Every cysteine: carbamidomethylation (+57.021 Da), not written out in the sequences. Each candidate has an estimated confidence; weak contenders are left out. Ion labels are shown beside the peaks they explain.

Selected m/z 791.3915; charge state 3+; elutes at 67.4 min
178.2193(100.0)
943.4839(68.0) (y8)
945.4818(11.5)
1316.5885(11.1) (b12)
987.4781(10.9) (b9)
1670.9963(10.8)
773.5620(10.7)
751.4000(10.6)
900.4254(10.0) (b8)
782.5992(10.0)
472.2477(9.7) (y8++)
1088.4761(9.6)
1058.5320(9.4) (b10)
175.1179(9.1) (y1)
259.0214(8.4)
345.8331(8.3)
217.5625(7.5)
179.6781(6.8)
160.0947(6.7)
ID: TK[GG]VGDGDLSAEEIPENEVSLR (high)
Mods: a diglycine remnant of ubiquitin on K2; Theoretical neutral mass: 2371.1503 Da; Bonds covered: 6 of 20; Protein match: Ribosomal RNA processing protein 1 homolog B (RRP1B, Q14684); Protein positions: 237-257; Taxon: Homo sapiens; Precursor neutral mass: 2371.153 Da; Residues the ladder does not order: T1-L8, P14-L20

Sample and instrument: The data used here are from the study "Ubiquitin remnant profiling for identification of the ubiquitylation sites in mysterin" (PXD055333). The biological source of the sample is Homo sapiens. Proteins were proteolysed with trypsin. The mass spectrometer used was Orbitrap Fusion Lumos, with HCD as the fragmentation method.